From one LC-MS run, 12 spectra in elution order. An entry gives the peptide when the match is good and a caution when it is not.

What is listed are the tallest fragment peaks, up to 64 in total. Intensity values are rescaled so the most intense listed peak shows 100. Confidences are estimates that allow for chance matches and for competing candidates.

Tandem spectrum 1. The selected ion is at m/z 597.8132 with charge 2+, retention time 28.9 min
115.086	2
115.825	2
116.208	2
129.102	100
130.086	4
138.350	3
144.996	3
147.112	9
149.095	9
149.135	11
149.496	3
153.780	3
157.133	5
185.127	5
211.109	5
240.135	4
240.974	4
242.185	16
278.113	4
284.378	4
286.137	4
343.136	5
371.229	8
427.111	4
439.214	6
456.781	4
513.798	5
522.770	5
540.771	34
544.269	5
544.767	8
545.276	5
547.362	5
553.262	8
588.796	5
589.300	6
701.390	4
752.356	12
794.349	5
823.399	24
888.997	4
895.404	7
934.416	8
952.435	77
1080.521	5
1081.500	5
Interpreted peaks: [(147.112, "y1"), (439.214, "y3"), (553.262, "y4"), (752.356, "y6"), (823.399, "y7"), (952.435, "y8"), (1080.521, "y9"), (540.771, "y9++"), (242.185, "b2"), (371.229, "b3"), (129.102, "y1-H2O"), (130.086, "y1-NH3"), (934.416, "y8-H2O"), (588.796, "precursor-NH3++"), (278.113, "internal-NY"), (589.300, "precursor-NH3++ M+1")]
Rank 1: IKEAAQNYEK at M+1
P(correct): 0.99
Bond coverage: 7 of 9
Neutral mass: 1193.612 Da (M+1 peak)
Residues the ladder does not order: A5-Q6, Y8-E9

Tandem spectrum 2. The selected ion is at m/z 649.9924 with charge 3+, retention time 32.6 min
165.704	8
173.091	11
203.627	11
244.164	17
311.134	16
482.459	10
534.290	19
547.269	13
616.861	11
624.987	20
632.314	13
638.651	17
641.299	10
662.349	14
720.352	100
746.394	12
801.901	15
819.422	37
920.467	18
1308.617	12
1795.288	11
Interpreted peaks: [(534.290, "y4"), (720.352, "y6"), (819.422, "y7"), (920.467, "y8"), (746.394, "y13++"), (801.901, "y14-NH3++"), (311.134, "b3-H2O"), (173.091, "a2")]
Rank 1: EAQQTKVDQTVADK[Carboxymethyl]NSK
P(correct): 0.35
Neutral mass: 1946.955 Da

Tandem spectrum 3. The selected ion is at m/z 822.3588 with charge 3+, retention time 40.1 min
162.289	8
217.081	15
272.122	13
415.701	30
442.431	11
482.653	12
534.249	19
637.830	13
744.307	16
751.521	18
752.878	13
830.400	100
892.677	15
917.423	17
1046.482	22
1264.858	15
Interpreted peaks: [(534.249, "y4"), (830.400, "y7"), (415.701, "y7++"), (1046.482, "y9"), (272.122, "b3"), (744.307, "b15-H2O++"), (217.081, "internal-ES")]
Rank 1: AEAAGEKESAESEESEPAQTEER at M+1
P(correct): 0.60
Neutral mass: 2464.055 Da (M+1 peak)

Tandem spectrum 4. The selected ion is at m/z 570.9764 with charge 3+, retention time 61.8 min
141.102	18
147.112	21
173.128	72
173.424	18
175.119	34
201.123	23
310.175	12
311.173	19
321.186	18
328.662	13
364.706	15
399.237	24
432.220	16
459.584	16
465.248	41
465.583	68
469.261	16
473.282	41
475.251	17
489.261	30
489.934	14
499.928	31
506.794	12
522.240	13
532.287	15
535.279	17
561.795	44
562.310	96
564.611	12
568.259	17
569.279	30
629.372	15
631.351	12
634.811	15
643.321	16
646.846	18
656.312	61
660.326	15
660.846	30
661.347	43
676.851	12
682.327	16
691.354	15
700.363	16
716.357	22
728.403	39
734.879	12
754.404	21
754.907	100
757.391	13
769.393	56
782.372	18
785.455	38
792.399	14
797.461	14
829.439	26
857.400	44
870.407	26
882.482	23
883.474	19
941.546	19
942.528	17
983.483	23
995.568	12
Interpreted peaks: [(175.119, "y1"), (432.220, "y3"), (569.279, "y4"), (656.312, "y5"), (328.662, "y5++"), (769.393, "y6"), (882.482, "y7"), (995.568, "y8"), (734.879, "y13++"), (716.357, "b7"), (829.439, "b8"), (942.528, "b9"), (631.351, "b12-H2O++")]
Rank 1: KNTN[Deamidated]GSILIISHQER
P(correct): 0.75
Other contenders: KN[Deamidated]TNGSILIISHQER (prob. 0.15)
The site of the modification is ambiguous.
Neutral mass: 1709.907 Da

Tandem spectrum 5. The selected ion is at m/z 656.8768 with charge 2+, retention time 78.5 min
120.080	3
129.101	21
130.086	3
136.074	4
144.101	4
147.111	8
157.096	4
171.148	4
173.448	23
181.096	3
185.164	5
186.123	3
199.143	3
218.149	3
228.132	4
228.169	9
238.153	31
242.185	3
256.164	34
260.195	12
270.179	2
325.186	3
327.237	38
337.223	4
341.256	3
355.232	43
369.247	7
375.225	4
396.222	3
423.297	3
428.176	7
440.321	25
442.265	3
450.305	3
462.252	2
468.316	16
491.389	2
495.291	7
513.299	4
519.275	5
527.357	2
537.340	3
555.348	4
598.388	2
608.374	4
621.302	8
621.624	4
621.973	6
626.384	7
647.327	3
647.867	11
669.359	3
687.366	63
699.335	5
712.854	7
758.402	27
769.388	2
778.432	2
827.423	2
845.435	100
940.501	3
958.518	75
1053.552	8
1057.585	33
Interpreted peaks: [(147.111, "y1"), (260.195, "y2"), (375.225, "y3"), (462.252, "y4"), (519.275, "y5"), (687.366, "y7"), (758.402, "y8"), (845.435, "y9"), (958.518, "y10"), (1057.585, "y11"), (157.096, "b1"), (256.164, "b2"), (355.232, "b3"), (468.316, "b4"), (555.348, "b5"), (626.384, "b6"), (1053.552, "b11"), (130.086, "y1-NH3"), (242.185, "y2-H2O"), (669.359, "y7-H2O"), (827.423, "y9-H2O"), (940.501, "y10-H2O"), (238.153, "b2-H2O"), (337.223, "b3-H2O"), (450.305, "b4-H2O"), (537.340, "b5-H2O"), (608.374, "b6-H2O"), (129.101, "a1"), (228.169, "a2"), (327.237, "a3"), (440.321, "a4"), (598.388, "a6"), (647.867, "precursor-H2O++"), (171.148, "internal-VV-CO"), (199.143, "internal-VV"), (428.176, "internal-PAGSD")]
Rank 1: [Formyl]-KVVISAPAGSDLK
P(correct): 0.50
Other contenders: K[Formyl]VVISAPAGSDLK (prob. 0.40)
The site of the modification is ambiguous.
Neutral mass: 1311.739 Da

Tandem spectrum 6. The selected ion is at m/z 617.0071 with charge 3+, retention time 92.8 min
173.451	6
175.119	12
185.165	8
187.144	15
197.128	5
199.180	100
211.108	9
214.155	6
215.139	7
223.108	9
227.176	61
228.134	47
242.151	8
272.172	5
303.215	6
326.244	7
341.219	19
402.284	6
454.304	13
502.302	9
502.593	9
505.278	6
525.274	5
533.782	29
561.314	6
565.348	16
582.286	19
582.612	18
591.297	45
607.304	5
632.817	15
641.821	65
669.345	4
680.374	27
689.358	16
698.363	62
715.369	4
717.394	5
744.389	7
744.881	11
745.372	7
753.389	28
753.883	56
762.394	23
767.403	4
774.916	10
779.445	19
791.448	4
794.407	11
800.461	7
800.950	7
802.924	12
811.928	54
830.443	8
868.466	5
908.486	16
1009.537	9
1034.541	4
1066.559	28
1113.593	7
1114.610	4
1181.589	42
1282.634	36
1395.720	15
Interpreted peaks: [(175.119, "y1"), (303.215, "y2"), (402.284, "y3"), (565.348, "y4"), (680.374, "y5"), (779.445, "y6"), (908.486, "y7"), (1009.537, "y8"), (1066.559, "y9"), (533.782, "y9++"), (1181.589, "y10"), (591.297, "y10++"), (1282.634, "y11"), (641.821, "y11++"), (1395.720, "y12"), (698.363, "y12++"), (762.394, "y13++"), (811.928, "y14++"), (868.466, "y15++"), (227.176, "b2"), (326.244, "b3"), (454.304, "b4"), (525.274, "y9-NH3++"), (582.286, "y10-H2O++"), (632.817, "y11-H2O++"), (689.358, "y12-H2O++"), (753.389, "y13-H2O++"), (753.883, "y13-NH3++"), (802.924, "y14-H2O++"), (199.180, "a2"), (187.144, "internal-LT-CO"), (197.128, "internal-LT-H2O"), (214.155, "internal-QL-CO"), (215.139, "internal-LT"), (228.134, "internal-VQ"), (242.151, "internal-QL"), (341.219, "internal-IVQ")]
Rank 1: IIVQLTN[Deamidated]GTEVDYVKR
P(correct): 0.99
Mass error: +0.1 ppm
Bond coverage: 15 of 15
Neutral mass: 1847.999 Da
Residues the ladder does not order: none

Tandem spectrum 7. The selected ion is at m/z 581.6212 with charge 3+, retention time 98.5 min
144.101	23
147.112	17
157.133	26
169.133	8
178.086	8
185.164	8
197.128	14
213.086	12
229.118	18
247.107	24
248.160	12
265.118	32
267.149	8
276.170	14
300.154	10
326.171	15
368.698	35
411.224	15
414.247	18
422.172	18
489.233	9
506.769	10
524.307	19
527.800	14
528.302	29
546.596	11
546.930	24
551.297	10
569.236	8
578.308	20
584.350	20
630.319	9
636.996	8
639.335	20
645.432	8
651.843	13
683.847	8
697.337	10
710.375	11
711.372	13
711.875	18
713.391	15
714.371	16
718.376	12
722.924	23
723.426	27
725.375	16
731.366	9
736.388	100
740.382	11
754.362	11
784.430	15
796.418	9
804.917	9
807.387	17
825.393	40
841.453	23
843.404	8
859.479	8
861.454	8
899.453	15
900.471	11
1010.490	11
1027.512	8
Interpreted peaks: [(147.112, "y1"), (248.160, "y2"), (411.224, "y3"), (524.307, "y4"), (639.335, "y5"), (736.388, "y6"), (368.698, "y6++"), (899.453, "y7"), (1027.512, "y8"), (578.308, "y9++"), (651.843, "y10++"), (725.375, "y11++"), (843.404, "b6"), (718.376, "y6-H2O"), (1010.490, "y8-NH3"), (422.172, "b3-H2O"), (569.236, "b4-H2O"), (697.337, "b5-H2O"), (825.393, "b6-H2O"), (265.118, "a2"), (213.086, "internal-PD"), (229.118, "internal-DI"), (276.170, "internal-FK"), (326.171, "internal-PDI"), (489.233, "internal-YPDI"), (551.297, "internal-FFKQ")]
Rank 1: EYFFKQYPDIYTK at M+1
P(correct): 0.99
Bond coverage: 11 of 12
Neutral mass: 1741.842 Da (M+1 peak)
Residues the ladder does not order: E1-Y2

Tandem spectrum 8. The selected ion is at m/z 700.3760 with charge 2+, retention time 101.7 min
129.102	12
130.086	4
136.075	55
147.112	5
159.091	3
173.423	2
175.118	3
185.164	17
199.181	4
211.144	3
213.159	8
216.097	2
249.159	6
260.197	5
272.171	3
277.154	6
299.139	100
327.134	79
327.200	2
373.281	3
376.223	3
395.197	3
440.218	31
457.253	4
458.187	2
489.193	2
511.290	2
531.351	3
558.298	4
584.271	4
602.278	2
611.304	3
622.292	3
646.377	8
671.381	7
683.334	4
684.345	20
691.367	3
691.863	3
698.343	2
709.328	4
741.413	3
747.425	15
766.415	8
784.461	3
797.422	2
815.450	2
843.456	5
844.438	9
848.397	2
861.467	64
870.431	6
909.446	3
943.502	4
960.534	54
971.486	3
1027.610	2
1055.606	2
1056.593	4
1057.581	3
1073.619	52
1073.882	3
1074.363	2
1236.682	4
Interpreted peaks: [(147.112, "y1"), (260.197, "y2"), (373.281, "y3"), (531.351, "y5"), (646.377, "y6"), (747.425, "y7"), (861.467, "y8"), (960.534, "y9"), (1073.619, "y10"), (1236.682, "y11"), (327.134, "b2"), (440.218, "b3"), (129.102, "y1-H2O"), (130.086, "y1-NH3"), (843.456, "y8-H2O"), (844.438, "y8-NH3"), (943.502, "y9-NH3"), (1055.606, "y10-H2O"), (1056.593, "y10-NH3"), (299.139, "a2"), (691.367, "precursor-H2O++"), (691.863, "precursor-NH3++"), (185.164, "internal-LV-CO"), (213.159, "internal-LV"), (216.097, "internal-NT"), (249.159, "internal-YL-CO"), (277.154, "internal-YL"), (376.223, "internal-YLV"), (136.075, "immonium Y")]
Rank 1: YYLVNTS[Formyl]GTILK
P(correct): 0.90
Mass error: -1.5 ppm
Bond coverage: 10 of 11
Neutral mass: 1398.737 Da
Residues the ladder does not order: G8-T9

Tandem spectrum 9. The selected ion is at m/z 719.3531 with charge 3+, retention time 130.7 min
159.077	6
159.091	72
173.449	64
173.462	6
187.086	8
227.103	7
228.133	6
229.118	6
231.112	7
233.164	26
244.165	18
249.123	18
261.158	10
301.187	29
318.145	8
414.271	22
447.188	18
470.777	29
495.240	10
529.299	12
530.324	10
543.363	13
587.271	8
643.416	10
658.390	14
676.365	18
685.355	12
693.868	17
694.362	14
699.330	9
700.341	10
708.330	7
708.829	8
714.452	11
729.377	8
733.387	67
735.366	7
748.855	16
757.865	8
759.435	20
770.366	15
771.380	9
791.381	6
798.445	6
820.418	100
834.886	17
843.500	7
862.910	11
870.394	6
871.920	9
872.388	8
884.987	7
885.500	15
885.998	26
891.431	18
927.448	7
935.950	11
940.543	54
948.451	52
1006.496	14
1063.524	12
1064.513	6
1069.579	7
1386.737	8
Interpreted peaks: [(543.363, "y5"), (658.390, "y6"), (759.435, "y7"), (770.366, "y14++"), (834.886, "y15++"), (891.431, "y16++"), (948.451, "y17++"), (261.158, "b2"), (233.164, "a2")]
Rank 1: FINLEGNTDEELTDALIAR, carrying a sodium ion in place of a proton (+21.982 Da) at an undetermined site
P(correct): 0.40
Neutral mass: 2155.037 Da

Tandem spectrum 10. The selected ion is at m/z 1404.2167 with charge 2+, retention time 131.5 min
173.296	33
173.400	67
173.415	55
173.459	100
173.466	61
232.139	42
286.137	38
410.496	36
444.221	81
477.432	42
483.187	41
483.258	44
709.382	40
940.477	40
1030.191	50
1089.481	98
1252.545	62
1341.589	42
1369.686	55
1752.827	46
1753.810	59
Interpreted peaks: [(232.139, "y2"), (444.221, "y4"), (1089.481, "y11"), (1252.545, "y12"), (1752.827, "y17"), (709.382, "b8-H2O"), (286.137, "internal-STP")]
Rank 1: GGIPTTSILTITSNVVYGQNTGSTPDGR at M+1
P(correct): 0.60
Neutral mass: 2806.419 Da (M+1 peak)

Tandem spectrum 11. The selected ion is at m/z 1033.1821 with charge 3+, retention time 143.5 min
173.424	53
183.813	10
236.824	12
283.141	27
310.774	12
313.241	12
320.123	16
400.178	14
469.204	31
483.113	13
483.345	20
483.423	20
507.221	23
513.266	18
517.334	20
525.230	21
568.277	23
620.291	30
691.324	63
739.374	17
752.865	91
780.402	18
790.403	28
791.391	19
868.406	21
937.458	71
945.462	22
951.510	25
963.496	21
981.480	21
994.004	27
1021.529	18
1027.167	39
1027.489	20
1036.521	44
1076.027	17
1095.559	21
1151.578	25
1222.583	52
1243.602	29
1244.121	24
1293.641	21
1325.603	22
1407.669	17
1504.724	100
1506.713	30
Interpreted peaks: [(620.291, "y5"), (691.324, "y6"), (790.403, "y7"), (937.458, "y8"), (1036.521, "y9"), (1222.583, "y11"), (1293.641, "y12"), (1407.669, "y13"), (1504.724, "y14"), (752.865, "y14++"), (739.374, "b8"), (868.406, "b9"), (981.480, "b10"), (1151.578, "b12"), (525.230, "b6-H2O"), (963.496, "b10-H2O"), (1027.167, "precursor-NH3+++"), (283.141, "internal-PNA"), (400.178, "internal-GLND"), (469.204, "internal-PNAGE")]
Rank 1: EAGPSTPVEILGLNDVPNAGEVFVATENEK at M+1
P(correct): 0.80
Other contenders: EAGPSTPVEILGLN[Deamidated]DVPNAGEVFVATENEK (prob. 0.10)
The extra dalton could be deamidation or an isotope peak.
Neutral mass: 3096.524 Da (M+1 peak)

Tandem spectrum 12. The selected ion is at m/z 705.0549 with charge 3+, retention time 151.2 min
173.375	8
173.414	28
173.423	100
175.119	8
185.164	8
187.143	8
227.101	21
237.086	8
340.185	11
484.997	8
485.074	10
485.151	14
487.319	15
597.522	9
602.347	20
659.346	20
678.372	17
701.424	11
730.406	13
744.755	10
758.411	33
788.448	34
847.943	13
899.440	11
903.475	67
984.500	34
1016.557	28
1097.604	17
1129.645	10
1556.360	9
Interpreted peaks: [(487.319, "y5"), (602.347, "y6"), (701.424, "y7"), (788.448, "y8"), (903.475, "y9"), (1016.557, "y10"), (1129.645, "y11"), (678.372, "y13++"), (659.346, "b5"), (758.411, "b6"), (984.500, "b8"), (1097.604, "b9"), (227.101, "internal-PE"), (340.185, "internal-PEI")]
Rank 1: [Acetyl]-M[Oxidation]KELVVPEIIDSVDGLVAK
P(correct): 0.55
Other contenders: M[Oxidation]K[Acetyl]ELVVPEIIDSVDGLVAK (prob. 0.10)
The site of the modification is ambiguous.
Neutral mass: 2112.143 Da

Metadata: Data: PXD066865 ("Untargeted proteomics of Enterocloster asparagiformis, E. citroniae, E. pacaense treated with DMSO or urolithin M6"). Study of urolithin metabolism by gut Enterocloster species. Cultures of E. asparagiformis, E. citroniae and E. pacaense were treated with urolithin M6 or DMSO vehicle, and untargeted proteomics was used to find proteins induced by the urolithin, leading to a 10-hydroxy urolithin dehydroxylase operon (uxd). Sample conditions: material: cell lysate; treatment: vehicle (DMSO); time: 4 h. Proteins were subjected to digestion with trypsin. Acquisition was done on Orbitrap Fusion.